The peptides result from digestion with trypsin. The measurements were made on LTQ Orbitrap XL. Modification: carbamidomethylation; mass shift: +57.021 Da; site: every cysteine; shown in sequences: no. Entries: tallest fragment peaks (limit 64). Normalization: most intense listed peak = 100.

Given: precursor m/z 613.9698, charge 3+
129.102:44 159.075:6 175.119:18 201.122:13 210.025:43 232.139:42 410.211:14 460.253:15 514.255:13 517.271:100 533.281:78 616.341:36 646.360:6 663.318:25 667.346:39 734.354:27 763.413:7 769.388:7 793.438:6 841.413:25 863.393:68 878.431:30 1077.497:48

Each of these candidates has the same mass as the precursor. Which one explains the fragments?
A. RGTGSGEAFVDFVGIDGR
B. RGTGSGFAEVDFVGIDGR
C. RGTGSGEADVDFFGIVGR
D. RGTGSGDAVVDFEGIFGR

Candidate B, RGTGSGFAEVDFVGIDGR. Matches among the b and y ions: 9 for A, 11 for B, 2 for C and 2 for D.

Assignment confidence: almost certain, 99%
Ions assigned: 159.075 [internal-GT]; 175.119 [y1]; 232.139 [y2]; 460.253 [y4]; 517.271 [y5]; 616.341 [y6]; 663.318 [b7]; 734.354 [b8]; 763.413 [y7]; 863.393 [b9]; 878.431 [y8]; 1077.497 [b11]